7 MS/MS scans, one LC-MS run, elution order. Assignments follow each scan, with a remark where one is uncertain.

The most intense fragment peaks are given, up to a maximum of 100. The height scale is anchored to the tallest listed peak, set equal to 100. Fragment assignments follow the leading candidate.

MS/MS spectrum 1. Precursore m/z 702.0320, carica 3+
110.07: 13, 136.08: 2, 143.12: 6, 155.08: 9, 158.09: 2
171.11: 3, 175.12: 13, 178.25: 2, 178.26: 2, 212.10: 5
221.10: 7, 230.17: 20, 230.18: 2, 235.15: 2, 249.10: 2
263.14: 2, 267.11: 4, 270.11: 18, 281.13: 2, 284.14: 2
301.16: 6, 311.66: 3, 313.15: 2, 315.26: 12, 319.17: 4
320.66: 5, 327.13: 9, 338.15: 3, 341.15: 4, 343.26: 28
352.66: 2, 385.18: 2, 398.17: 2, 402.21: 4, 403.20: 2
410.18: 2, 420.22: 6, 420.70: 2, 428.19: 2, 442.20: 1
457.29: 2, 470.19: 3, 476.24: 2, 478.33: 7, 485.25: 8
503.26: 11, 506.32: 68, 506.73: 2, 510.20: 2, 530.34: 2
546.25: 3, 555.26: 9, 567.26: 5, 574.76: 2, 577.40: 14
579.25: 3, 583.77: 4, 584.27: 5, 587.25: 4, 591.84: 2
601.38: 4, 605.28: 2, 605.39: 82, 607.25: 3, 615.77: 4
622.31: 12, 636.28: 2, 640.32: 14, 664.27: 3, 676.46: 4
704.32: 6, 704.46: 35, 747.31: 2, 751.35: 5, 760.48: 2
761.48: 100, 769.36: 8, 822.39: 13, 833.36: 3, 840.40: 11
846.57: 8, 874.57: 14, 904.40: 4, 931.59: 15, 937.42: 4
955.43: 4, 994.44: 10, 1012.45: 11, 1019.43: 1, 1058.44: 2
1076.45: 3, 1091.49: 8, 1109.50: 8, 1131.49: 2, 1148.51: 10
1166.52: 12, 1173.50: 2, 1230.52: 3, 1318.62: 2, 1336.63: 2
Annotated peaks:
| m/z | ion |
|---|---|
| 175.12 | y1 +R |
| 567.26 | y4 +M[Dioxidation]TQ |
| 704.32 | y5 +H |
| 352.66 | y5²⁺ |
| 833.36 | y6 +E |
| 904.40 | y7 +A |
| 1019.43 | y8 +D |
| 1076.45 | y9 +G |
| 1173.50 | y10 +P |
| 587.25 | y10²⁺ |
| 1230.52 | y11 +G |
| 615.77 | y11²⁺ |
| 343.26 | b1 +[TMT6plex]-I |
| 506.32 | b2 +Y |
| 605.39 | b3 +V |
| 704.46 | b4 +V |
| 761.48 | b5 +G |
| 874.57 | b6 +I |
| 931.59 | b7 +G |
| 158.09 | y1-NH3 |
| 1058.44 | y9-H2O |
| 607.25 | y11-NH3²⁺ |
| 315.26 | a1 |
| 478.33 | a2 |
| 577.40 | a3 |
| 676.46 | a4 |
| 846.57 | a6 |
| 143.12 | int(GI-CO) |
| 155.08 | int(GP) |
| 171.11 | int(GI) |
| 212.10 | int(GPG) |
| 235.15 | int(YV-CO) |
| 249.10 | int(EH-H2O) |
| 263.14 | int(YV) |
| 267.11 | int(EH) |
| 270.11 | int(PGD) |
| 327.13 | int(GPGD) |
| 338.15 | int(AEH) |
| 341.15 | int(PGDA) |
| 470.19 | int(PGDAE) |
| 110.07 | Imm-H |
| 136.08 | Imm-Y |
| 230.17 | intact tag |
Top candidate: [TMT6plex]-IYVVGIGPGDAEHM[Dioxidation]TQR [strong, 90%]
Modified residues: a TMT 6/10/11-plex tag on the N-terminus and dioxidation on M14 | Calculated monoisotopic mass: 2103.0622 Da | Precursor mass error: +5.7 ppm

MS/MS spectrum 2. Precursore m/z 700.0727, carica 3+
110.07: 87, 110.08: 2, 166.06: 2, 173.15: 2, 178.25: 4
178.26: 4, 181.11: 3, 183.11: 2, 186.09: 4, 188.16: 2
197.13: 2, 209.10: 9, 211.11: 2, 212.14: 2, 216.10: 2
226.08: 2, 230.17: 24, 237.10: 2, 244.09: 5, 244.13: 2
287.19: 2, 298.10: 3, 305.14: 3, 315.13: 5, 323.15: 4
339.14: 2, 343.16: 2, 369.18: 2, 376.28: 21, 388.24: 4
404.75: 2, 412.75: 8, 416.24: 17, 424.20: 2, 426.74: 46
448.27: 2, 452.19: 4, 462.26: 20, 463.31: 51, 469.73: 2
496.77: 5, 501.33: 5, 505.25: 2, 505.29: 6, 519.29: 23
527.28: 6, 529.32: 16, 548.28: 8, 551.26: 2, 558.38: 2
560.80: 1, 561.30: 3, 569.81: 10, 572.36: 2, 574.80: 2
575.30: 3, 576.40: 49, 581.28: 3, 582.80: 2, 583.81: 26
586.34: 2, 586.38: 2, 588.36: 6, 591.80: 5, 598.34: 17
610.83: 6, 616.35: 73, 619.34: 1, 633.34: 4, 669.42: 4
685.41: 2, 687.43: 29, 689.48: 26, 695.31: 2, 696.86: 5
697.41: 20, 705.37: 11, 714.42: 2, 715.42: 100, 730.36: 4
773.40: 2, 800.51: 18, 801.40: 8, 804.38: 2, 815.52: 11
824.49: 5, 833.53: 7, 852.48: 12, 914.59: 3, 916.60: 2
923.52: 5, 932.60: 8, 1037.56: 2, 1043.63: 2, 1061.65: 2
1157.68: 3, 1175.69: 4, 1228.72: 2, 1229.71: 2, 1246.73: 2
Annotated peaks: no assignments
Top candidate: not identified

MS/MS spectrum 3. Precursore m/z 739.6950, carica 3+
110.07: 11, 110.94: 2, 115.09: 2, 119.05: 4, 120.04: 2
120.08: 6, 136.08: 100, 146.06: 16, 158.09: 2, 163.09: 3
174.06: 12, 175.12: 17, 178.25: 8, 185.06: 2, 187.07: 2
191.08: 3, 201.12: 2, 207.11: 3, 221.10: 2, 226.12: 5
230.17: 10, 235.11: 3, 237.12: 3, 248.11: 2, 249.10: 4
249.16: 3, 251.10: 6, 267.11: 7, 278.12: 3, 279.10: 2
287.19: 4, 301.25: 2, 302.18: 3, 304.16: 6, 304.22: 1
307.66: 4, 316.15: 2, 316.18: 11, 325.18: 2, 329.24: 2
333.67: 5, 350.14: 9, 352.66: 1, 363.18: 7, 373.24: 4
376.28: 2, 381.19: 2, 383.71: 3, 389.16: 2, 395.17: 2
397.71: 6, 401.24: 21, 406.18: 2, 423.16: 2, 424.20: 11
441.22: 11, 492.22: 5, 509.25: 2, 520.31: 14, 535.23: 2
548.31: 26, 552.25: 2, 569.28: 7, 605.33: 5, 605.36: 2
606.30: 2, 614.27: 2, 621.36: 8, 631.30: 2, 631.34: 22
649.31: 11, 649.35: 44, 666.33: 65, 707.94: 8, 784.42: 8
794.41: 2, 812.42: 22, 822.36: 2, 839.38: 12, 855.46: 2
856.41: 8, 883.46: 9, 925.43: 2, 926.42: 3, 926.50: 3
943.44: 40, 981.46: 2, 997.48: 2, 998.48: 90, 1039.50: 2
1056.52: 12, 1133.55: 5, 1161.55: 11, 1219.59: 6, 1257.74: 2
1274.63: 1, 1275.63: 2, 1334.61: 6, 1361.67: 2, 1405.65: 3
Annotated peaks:
| m/z | ion |
|---|---|
| 175.12 | y1 +R |
| 304.16 | y2 +E |
| 441.22 | y3 +H |
| 569.28 | y4 +Q |
| 666.33 | y5 +P |
| 333.67 | y5²⁺ |
| 856.41 | y6 +W[Trp->Kynurenin] |
| 943.44 | y7 +S |
| 1056.52 | y8 +L |
| 1219.59 | y9 +Y |
| 1334.61 | y10 +D |
| 1405.65 | y11 +A |
| 287.19 | b1 +[TMT6plex]-G |
| 401.24 | b2 +N |
| 548.31 | b3 +F |
| 649.35 | b4 +T |
| 812.42 | b5 +Y |
| 883.46 | b6 +A |
| 998.48 | b7 +D |
| 1161.55 | b8 +Y |
| 1274.63 | b9 +L |
| 1361.67 | b10 +S |
| 158.09 | y1-NH3 |
| 424.20 | y3-NH3 |
| 552.25 | y4-NH3 |
| 649.31 | y5-NH3 |
| 839.38 | y6-NH3 |
| 925.43 | y7-H2O |
| 926.42 | y7-NH3 |
| 1039.50 | y8-NH3 |
| 631.34 | b4-H2O |
| 794.41 | b5-H2O |
| 981.46 | b7-NH3 |
| 373.24 | a2 |
| 520.31 | a3 |
| 621.36 | a4 |
| 784.42 | a5 |
| 855.46 | a6 |
| 1133.55 | a8 |
| 187.07 | int(AD) |
| 201.12 | int(LS) |
| 207.11 | int(YA-CO) |
| 226.12 | int(PQ) |
| 235.11 | int(YA) |
| 249.10 | int(HE-H2O) |
| 251.10 | int(DY-CO) |
| 267.11 | int(HE) |
| 278.12 | int(SW[Trp->Kynurenin]) |
| 279.10 | int(DY) |
| 350.14 | int(YAD) |
| 363.18 | int(PQH) |
| 395.17 | int(QHE) |
| 492.22 | int(PQHE) |
| 110.07 | Imm-H |
| 120.08 | Imm-F |
| 136.08 | Imm-Y |
| 230.17 | intact tag |
| 1275.63 | b9 13C |
Top candidate: [TMT6plex]-GNFTYADYLSW[Trp->Kynurenin]PQHER [strong, 90%]
Modified residues: a TMT 6/10/11-plex tag on the N-terminus and oxidation to kynurenine on W11 | Calculated monoisotopic mass: 2216.0490 Da | Precursor mass error: +6.4 ppm

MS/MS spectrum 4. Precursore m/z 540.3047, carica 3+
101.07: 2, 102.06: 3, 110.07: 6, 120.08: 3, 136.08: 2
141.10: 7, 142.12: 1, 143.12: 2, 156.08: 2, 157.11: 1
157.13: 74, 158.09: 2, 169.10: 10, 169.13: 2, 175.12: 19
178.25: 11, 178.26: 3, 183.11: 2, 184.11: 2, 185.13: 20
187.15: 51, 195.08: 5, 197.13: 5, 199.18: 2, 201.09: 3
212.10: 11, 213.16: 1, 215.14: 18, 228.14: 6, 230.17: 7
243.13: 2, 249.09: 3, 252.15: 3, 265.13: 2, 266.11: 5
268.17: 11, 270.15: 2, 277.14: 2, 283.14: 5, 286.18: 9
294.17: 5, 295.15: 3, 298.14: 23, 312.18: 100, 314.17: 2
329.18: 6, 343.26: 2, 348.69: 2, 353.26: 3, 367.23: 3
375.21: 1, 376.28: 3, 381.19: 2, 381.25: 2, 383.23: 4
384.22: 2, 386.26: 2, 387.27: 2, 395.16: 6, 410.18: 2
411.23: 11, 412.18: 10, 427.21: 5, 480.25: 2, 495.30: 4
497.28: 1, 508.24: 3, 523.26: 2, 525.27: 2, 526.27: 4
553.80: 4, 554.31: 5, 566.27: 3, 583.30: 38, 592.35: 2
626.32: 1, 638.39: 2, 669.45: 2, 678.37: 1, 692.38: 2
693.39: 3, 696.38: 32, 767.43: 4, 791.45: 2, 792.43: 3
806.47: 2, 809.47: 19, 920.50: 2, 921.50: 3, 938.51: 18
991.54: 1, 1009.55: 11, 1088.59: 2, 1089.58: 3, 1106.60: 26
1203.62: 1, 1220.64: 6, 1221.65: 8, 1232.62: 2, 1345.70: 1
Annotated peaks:
| m/z | ion |
|---|---|
| 175.12 | y1 +R |
| 312.18 | y2 +H |
| 427.21 | y3 +D |
| 526.27 | y4 +V |
| 583.30 | y5 +G |
| 696.38 | y6 +L |
| 348.69 | y6²⁺ |
| 809.47 | y7 +I |
| 938.51 | y8 +E |
| 1009.55 | y9 +A |
| 1106.60 | y10 +P |
| 553.80 | y10²⁺ |
| 1220.64 | y11 +N |
| 185.13 | b2 +AI |
| 286.18 | b3 +T |
| 157.11 | y1-H2O |
| 158.09 | y1-NH3 |
| 294.17 | y2-H2O |
| 295.15 | y2-NH3 |
| 410.18 | y3-NH3 |
| 566.27 | y5-NH3 |
| 678.37 | y6-H2O |
| 791.45 | y7-H2O |
| 920.50 | y8-H2O |
| 991.54 | y9-H2O |
| 1088.59 | y10-H2O |
| 1089.58 | y10-NH3 |
| 1203.62 | y11-NH3 |
| 268.17 | b3-H2O |
| 381.25 | b4-H2O |
| 495.30 | b5-H2O |
| 592.35 | b6-H2O |
| 792.43 | b8-H2O |
| 157.13 | a2 |
| 141.10 | int(PA-CO) |
| 169.10 | int(PA) |
| 184.11 | int(NP-CO) |
| 187.15 | int(IT-CO) |
| 197.13 | int(IT-H2O) |
| 201.09 | int(AE) |
| 212.10 | int(NP) |
| 215.14 | int(IT) |
| 228.14 | int(IN) |
| 243.13 | int(EI) |
| 283.14 | int(NPA) |
| 298.14 | int(PAE) |
| 314.17 | int(AEI) |
| 329.18 | int(TIN) |
| 411.23 | int(PAEI) |
| 412.18 | int(NPAE) |
| 102.06 | Imm-E |
| 110.07 | Imm-H |
| 554.31 | y10²⁺ 13C |
| 1221.65 | y11 13C |
Top candidate: AITINPAEILGVDHR [very strong, 99%]
Modified residues: none | Calculated monoisotopic mass: 1617.8839 Da | Precursor mass error: +5.2 ppm

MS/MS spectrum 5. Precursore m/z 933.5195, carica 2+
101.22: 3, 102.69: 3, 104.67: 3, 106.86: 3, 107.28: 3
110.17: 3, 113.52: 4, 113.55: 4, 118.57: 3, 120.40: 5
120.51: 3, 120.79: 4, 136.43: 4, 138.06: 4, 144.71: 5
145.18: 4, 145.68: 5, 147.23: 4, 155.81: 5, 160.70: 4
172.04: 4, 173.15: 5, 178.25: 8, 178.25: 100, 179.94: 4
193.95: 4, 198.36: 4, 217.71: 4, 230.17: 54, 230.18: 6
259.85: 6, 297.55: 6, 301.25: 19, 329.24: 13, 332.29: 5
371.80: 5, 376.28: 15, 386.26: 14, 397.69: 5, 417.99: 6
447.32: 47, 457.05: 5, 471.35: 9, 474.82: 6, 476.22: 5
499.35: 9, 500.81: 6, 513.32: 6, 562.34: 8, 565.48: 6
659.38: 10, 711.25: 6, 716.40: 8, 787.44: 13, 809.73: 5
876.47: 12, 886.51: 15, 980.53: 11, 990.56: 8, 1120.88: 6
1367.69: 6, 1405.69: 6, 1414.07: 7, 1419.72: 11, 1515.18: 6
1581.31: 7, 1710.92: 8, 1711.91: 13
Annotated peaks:
| m/z | ion |
|---|---|
| 376.28 | y1 +K[TMT6plex] |
| 447.32 | y2 +A |
| 562.34 | y3 +D |
| 980.53 | y6 +SW[Dioxidation]L |
| 1367.69 | y10 |
| 329.24 | b1 +[TMT6plex]-V |
| 386.26 | b2 +G |
| 499.35 | b3 +L |
| 659.38 | b4 +C[Carbamidomethyl] |
| 716.40 | b5 +G |
| 787.44 | b6 +A |
| 886.51 | b7 +V |
| 1419.72 | b11 |
| 876.47 | y5-NH3 |
| 301.25 | a1 |
| 471.35 | a3 |
| 476.22 | int(AVSW[Dioxidation]) |
| 230.17 | intact tag |
Top candidate: [TMT6plex]-VGLC[Carbamidomethyl]GAVSW[Dioxidation]LDAK[TMT6plex] [strong, 85%]
Modified residues: a TMT 6/10/11-plex tag on the N-terminus, carbamidomethylation on C4, dioxidation on W9 and a TMT 6/10/11-plex tag on K13 | Calculated monoisotopic mass: 1865.0123 Da | Precursor mass error: +6.5 ppm

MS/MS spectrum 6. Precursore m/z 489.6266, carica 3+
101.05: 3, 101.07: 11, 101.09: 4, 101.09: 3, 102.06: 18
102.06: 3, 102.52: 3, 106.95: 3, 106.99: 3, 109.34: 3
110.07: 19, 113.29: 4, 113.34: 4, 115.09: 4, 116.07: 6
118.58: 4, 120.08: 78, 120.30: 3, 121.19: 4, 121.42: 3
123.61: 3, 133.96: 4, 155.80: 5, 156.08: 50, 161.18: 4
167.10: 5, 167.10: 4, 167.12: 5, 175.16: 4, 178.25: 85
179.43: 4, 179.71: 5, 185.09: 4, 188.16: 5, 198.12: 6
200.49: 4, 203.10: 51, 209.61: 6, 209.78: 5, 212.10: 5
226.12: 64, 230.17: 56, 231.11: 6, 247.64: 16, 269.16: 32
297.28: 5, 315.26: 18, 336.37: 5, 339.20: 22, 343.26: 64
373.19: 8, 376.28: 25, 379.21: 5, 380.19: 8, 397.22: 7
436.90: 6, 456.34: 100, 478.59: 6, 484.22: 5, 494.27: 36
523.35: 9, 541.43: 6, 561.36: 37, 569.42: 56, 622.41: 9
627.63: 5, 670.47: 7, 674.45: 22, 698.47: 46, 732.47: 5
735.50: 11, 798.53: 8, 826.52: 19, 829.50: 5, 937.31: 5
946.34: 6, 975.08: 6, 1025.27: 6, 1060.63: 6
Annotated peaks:
| m/z | ion |
|---|---|
| 156.08 | y1 +H |
| 269.16 | y2 +I |
| 397.22 | y3 +Q |
| 494.27 | y4 +P |
| 247.64 | y4²⁺ |
| 343.26 | b1 +[TMT6plex]-I |
| 456.34 | b2 +L |
| 569.42 | b3 +L |
| 698.47 | b4 +E |
| 826.52 | b5 +Q |
| 379.21 | y3-H2O |
| 380.19 | y3-NH3 |
| 315.26 | a1 |
| 541.43 | a3 |
| 670.47 | a4 |
| 798.53 | a5 |
| 198.12 | int(PQ-CO) |
| 226.12 | int(PQ) |
| 339.20 | int(PQI) |
| 373.19 | int(QFP) |
| 101.07 | Imm-Q |
| 102.06 | Imm-E |
| 110.07 | Imm-H |
| 120.08 | Imm-F |
| 230.17 | intact tag |
Top candidate: [TMT6plex]-ILLEQFPQIH [very strong, 99%]
Modified residues: a TMT 6/10/11-plex tag on the N-terminus | Calculated monoisotopic mass: 1465.8496 Da | Precursor mass error: +5.7 ppm

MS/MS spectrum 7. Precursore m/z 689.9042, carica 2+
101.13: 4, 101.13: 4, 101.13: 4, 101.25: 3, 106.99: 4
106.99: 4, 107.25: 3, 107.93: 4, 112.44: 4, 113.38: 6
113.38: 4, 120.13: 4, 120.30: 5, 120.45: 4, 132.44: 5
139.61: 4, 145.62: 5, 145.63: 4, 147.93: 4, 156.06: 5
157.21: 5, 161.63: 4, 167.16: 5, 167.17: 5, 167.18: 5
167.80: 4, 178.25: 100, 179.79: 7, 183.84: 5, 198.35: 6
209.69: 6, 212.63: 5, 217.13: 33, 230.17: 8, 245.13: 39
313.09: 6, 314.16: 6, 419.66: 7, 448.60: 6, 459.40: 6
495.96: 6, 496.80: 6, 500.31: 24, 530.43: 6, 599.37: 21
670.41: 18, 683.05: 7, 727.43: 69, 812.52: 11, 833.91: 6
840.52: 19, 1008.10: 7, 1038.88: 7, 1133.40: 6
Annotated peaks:
| m/z | ion |
|---|---|
| 500.31 | b3 +[TMT6plex]-AAQ |
| 599.37 | b4 +V |
| 670.41 | b5 +A |
| 727.43 | b6 +G |
| 840.52 | b7 +I |
| 812.52 | a7 |
| 230.17 | intact tag |
Top candidate: [TMT6plex]-AAQVAGIPFIY [very strong, 98%]
Modified residues: a TMT 6/10/11-plex tag on the N-terminus | Calculated monoisotopic mass: 1377.7859 Da | Precursor mass error: +5.7 ppm

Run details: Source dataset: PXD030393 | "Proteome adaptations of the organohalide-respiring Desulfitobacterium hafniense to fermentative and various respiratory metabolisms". The sample material stems from Desulfitobacterium hafniense DCB-2. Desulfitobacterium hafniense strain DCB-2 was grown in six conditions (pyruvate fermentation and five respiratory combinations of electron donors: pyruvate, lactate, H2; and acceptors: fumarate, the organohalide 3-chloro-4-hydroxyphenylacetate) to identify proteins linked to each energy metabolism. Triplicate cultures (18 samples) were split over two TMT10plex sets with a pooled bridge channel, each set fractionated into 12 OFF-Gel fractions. Conditions of this sample: strain: DCB-2; material: cells; extract: OFF-Gel peptide fraction; fraction: 05. Digest: trypsin. Instrument: Orbitrap Fusion Lumos; fragmentation: HCD.